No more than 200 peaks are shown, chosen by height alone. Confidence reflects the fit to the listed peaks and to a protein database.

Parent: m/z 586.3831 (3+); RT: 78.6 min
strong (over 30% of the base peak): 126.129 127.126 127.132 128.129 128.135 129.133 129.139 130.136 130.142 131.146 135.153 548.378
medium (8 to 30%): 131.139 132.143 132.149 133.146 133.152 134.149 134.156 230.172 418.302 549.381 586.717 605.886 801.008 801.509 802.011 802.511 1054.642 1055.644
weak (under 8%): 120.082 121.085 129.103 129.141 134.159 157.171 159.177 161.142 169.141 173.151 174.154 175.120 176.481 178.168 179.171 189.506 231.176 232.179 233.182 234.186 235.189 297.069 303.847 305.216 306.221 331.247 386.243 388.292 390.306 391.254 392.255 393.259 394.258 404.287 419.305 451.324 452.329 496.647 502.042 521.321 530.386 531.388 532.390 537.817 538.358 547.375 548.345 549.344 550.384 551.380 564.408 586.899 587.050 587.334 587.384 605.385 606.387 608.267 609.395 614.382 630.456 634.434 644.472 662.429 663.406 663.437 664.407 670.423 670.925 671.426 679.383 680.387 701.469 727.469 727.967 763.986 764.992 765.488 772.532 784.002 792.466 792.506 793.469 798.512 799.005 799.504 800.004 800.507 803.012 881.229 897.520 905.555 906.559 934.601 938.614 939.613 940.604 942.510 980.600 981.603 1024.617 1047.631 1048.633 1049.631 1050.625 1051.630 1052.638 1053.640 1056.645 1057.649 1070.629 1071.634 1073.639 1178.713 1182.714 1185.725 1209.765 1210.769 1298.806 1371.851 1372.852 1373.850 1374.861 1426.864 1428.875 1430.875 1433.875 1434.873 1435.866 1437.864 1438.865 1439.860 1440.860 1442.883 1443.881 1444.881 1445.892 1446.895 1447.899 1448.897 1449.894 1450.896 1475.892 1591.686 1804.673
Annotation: 451.324 is y1 +K[+304.2071] | 548.378 is y2 +P | 663.406 is y3 +D | 670.423 is y6 2+ +LMK[+304.2071] | 418.302 is b1 +[+304.2071]-L | 531.388 is b2 +L | 662.429 is b3 +M | 1209.765 is b5 +K[+304.2071]D | 605.385 is b5 2+ | 390.306 is a1 | 634.434 is a3 | 679.383 is int(MK[+304.2071]D) | 792.466 is int(LMK[+304.2071]D) | 305.216 is tag ion | 126.129 is tag reporter | 127.126 is tag reporter | 127.132 is tag reporter | 128.129 is tag reporter | 128.135 is tag reporter | 129.133 is tag reporter | 129.139 is tag reporter | 129.141 is tag reporter | 130.136 is tag reporter | 130.142 is tag reporter | 131.139 is tag reporter | 131.146 is tag reporter | 132.143 is tag reporter | 132.149 is tag reporter | 133.146 is tag reporter | 133.152 is tag reporter | 134.149 is tag reporter | 134.156 is tag reporter | 134.159 is tag reporter | 135.153 is tag reporter | 306.221 is tag ion iso1 | 419.305 is b1 iso1 | 452.329 is y1 iso1 | 532.390 is b2 iso1 | 549.381 is y2 iso1 | 550.384 is y2 iso2 | 663.437 is b3 iso1 | 664.407 is y3 iso1 | 680.387 is int(MK[+304.2071]D) iso1 | 793.469 is int(LMK[+304.2071]D) iso1 | 1210.769 is b5 iso1
ID: [+304.2071]-LLMK[+304.2071]DPK[+304.2071]
Conf.: confident
Calculated mass: 1756.1102 Da
Precursor mass error: +9.8 ppm
Matched intensity: 76%
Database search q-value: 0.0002
Species: Mus musculus
Precursor neutral mass: 1756.127 Da
Residues whose order the peaks leave open: none

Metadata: This sample is of Mus musculus origin. Neocortex tissue fractions run on short gels, in-gel trypsin digestion, TMT 18-plex labelling, pooling, basic pH reverse phase fractionation, nano C18 LC-MS/MS (90 min gradient) in data-dependent HCD mode on an Orbitrap. The sample: run type: fraction series; material: neocortex; fraction: basic pH fraction 42. Digestion of the proteins employed trypsin. Fragment spectra were generated by HCD and measured on Orbitrap Exploris 480.